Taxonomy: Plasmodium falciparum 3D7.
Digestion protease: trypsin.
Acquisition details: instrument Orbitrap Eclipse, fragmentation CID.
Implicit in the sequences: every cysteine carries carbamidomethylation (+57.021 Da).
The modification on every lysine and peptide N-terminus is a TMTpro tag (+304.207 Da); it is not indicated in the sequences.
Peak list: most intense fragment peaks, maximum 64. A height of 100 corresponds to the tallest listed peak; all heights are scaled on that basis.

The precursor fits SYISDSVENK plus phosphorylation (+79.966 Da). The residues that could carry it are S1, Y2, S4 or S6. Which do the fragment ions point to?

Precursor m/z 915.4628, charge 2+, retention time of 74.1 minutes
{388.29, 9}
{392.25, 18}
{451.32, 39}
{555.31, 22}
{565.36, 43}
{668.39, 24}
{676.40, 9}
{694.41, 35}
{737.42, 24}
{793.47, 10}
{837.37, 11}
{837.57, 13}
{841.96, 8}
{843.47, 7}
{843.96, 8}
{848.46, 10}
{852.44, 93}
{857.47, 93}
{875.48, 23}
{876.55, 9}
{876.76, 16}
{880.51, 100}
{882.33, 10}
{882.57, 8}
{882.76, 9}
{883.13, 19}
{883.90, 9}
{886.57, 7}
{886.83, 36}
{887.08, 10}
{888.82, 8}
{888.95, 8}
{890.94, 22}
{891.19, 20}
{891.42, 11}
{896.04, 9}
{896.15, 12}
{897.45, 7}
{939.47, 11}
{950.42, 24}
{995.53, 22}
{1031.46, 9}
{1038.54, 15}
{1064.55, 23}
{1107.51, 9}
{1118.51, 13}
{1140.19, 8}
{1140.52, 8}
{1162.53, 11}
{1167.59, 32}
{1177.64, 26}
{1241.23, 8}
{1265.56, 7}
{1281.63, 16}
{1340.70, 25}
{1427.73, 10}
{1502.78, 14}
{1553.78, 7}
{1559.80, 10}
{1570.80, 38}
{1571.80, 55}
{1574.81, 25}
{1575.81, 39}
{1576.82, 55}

Modification at S4 explains b2 at 555.31, b3 at 668.39 and y7 at 1162.53; modification at Y2 does not. y5 at 880.51, b5 at 950.42 and y6 at 995.53: consistent with S4, not with S6. Fits S4, not S1: b1 at 392.25, b2 at 555.31 and b3 at 668.39. Localized to S4: SYIS[Phospho]DSVENK.

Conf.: 99%
Peak identities:
392.25  b1
451.32  y1
555.31  b2
565.36  y2
668.39  b3
676.40  y3-H2O
694.41  y3
737.42  b4-H3PO4
793.47  y4
852.44  b5-H3PO4
880.51  y5
939.47  b6-H3PO4
950.42  b5
995.53  y6
1038.54  b7-H3PO4
1064.55  y7-H3PO4
1118.51  b7-H2O
1162.53  y7
1167.59  b8-H3PO4
1177.64  y8-H3PO4
1265.56  b8
1281.63  b9-H3PO4
1340.70  y9-H3PO4